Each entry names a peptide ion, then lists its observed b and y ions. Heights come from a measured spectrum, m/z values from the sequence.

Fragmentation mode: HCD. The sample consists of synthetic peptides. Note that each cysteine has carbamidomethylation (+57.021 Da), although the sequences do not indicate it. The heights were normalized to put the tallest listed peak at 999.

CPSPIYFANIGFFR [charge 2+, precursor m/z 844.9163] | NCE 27
175.119 40 y1+
258.091 330 b2+
322.187 50 y2+
345.123 999 b3+
442.175 60 b4+
469.256 60 y3+
526.277 210 y4+
555.260 180 b5+
639.361 80 y5+
672.859 300 y11++
716.375 200 y12++
718.323 110 b6+
753.404 170 y6+
764.901 120 y13++
824.441 380 y7+
865.391 80 b7+
936.428 30 b8+
971.510 589 y8+
1134.573 769 y9+
1163.555 30 b10+
1247.657 140 y10+
1344.710 979 y11+
1431.742 280 y12+

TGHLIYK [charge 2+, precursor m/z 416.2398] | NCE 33
147.113 999 y1+
159.076 80 b2+
296.135 460 b3+
310.176 420 y2+
337.205 350 y5++
365.716 160 y6++
409.219 490 b4+
423.260 190 y3+
522.303 250 b5+
536.344 160 y4+
673.403 80 y5+
685.367 70 b6+

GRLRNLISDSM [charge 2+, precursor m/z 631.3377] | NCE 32
150.058 60 y1+
214.130 20 b2+
237.090 110 y2+
299.183 30 b5++
352.117 10 y3+
355.725 40 b6++
412.267 40 b7++
439.149 20 y4+
455.783 30 b8++
483.315 10 b4+
513.296 999 b9++
556.812 60 b10++
1048.546 40 y9+

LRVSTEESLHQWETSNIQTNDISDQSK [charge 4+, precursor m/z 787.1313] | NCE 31
147.113 60 y1+
234.145 80 y2+
362.203 100 y3+
477.230 110 y4+
504.236 20 y9++
564.262 460 y5+
566.281 60 b14+++
576.804 80 b10++
640.833 230 b11++
671.001 80 b17+++
677.346 260 y6+
686.383 20 b6+
725.344 20 y13++
733.873 210 b12++
747.370 50 b19+++
792.373 280 y7+
798.394 519 b13++
815.426 90 b7+
848.918 220 b14++
892.434 200 b15++
902.458 30 b8+
906.416 270 y8+
949.456 999 b16++
1005.998 270 b17++
1007.464 549 y9+
1015.542 180 b9+
1070.027 90 b18++
1135.523 130 y10+
1152.601 90 b10+
1280.659 90 b11+

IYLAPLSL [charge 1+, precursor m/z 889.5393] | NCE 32
219.134 150 y2+
277.155 759 b2+
332.218 70 y3+
390.239 490 b3+
429.271 999 y4+
461.276 80 b4+
500.308 190 y5+
558.329 60 b5+
671.413 20 b6+

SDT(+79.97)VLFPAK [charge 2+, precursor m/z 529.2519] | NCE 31
147.113 180 y1+
203.066 200 b2+
218.150 90 y2+
315.203 999 y3+
337.715 30 y6++
384.080 110 b3+
462.271 509 y4+
483.149 30 b4+
575.355 689 y5+
596.233 20 b5+
674.424 270 y6+
855.438 20 y7+

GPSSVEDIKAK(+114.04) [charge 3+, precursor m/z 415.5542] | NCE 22
155.081 999 b2+
242.114 354 b3+
261.156 161 y1+
287.190 516 y4++
332.193 322 y2+
344.703 64 y5++
409.224 129 y6++
428.214 258 b5+
458.759 451 y7++
460.288 548 y3+
502.275 258 y8++
545.791 580 y9++
573.372 322 y4+
594.317 193 y10++
672.284 419 b7+
688.399 773 y5+
817.441 902 y6+
916.510 97 y7+

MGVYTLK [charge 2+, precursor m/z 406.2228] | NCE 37
147.113 999 y1+
189.069 529 b2+
260.197 829 y2+
288.138 100 b3+
361.245 719 y3+
524.308 470 y4+
623.376 120 y5+
680.398 490 y6+

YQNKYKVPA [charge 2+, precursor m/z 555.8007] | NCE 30
187.108 999 y2+
286.176 40 y3+
292.129 60 b2+
413.216 30 b6++
462.751 60 b7++
511.277 60 b8++
697.330 50 b5+
819.472 60 y7+
825.425 60 b6+
924.494 380 b7+

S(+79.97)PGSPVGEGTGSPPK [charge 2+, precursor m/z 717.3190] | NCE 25
244.166 30 y2+
265.058 60 b2+
322.080 40 b3+
341.218 290 y3+
409.112 320 b4+
428.250 30 y4+
464.740 10 y10++
485.272 40 y5+
513.267 260 y11++
556.783 519 y12++
585.293 40 y13++
586.320 20 y6+
605.233 70 b6+
633.820 100 y14++
643.341 120 y7+
772.384 70 y8+
791.297 10 b8+
829.405 380 y9+
928.473 50 y10+
1025.526 999 y11+
1093.420 40 b12+
1112.558 280 y12+
1169.580 40 y13+

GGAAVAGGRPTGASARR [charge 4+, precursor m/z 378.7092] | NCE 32
115.050 90 b2+
175.119 250 y1+
186.087 250 b3+
240.137 30 y7+++
257.124 100 b4+
272.488 10 y8+++
343.528 10 y10+++
356.193 10 b5+
359.701 20 y7++
362.536 210 y11+++
386.215 999 y12+++
408.228 160 y8++
419.237 460 y13+++
442.916 180 y14+++
466.596 20 y15+++
489.289 10 y4+
514.789 20 y10++
543.300 290 y11++
578.818 709 y12++
628.353 60 y13++
815.448 30 y8+

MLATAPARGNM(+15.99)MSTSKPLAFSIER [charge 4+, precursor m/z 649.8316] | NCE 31
175.119 140 y1+
245.132 440 b2+
316.169 118 b3+
326.177 21 y5++
466.764 129 y8++
488.254 21 b5+
504.278 43 y4+
530.811 54 y9++
649.327 107 b19+++
651.346 129 y5+
668.367 43 y12++
698.350 75 b20+++
703.691 290 y19+++
722.383 204 y6+
727.360 150 b21+++
761.052 226 y21+++
784.731 580 y22+++
807.405 21 y14++
822.426 129 y23+++
835.467 75 y7+
932.520 999 y8+
1055.033 64 y19++
1060.615 32 y9+
1090.551 43 y20++
1147.647 54 y10+

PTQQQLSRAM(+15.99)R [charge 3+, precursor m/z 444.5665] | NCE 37
175.119 908 y1+
199.108 454 b2+
318.666 91 y5++
375.208 182 y6++
439.237 182 y7++
503.267 363 y8++
567.296 636 y9++
617.820 999 y10++

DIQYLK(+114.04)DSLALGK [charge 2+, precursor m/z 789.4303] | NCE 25
147.113 70 y1+
204.134 599 y2+
229.118 280 b2+
317.218 310 y3+
357.177 719 b3+
388.255 270 y4+
501.340 80 y5+
520.240 509 b4+
529.814 40 y9++
588.372 180 y6+
611.346 220 y10++
633.324 240 b5+
675.375 609 y11++
703.398 460 y7+
731.917 170 y12++
875.462 150 b6+
945.536 809 y8+
990.489 100 b7+
1058.620 589 y9+
1190.605 70 b9+
1221.684 999 y10+
1261.642 140 b10+
1349.742 130 y11+
1374.726 210 b11+
1431.748 30 b12+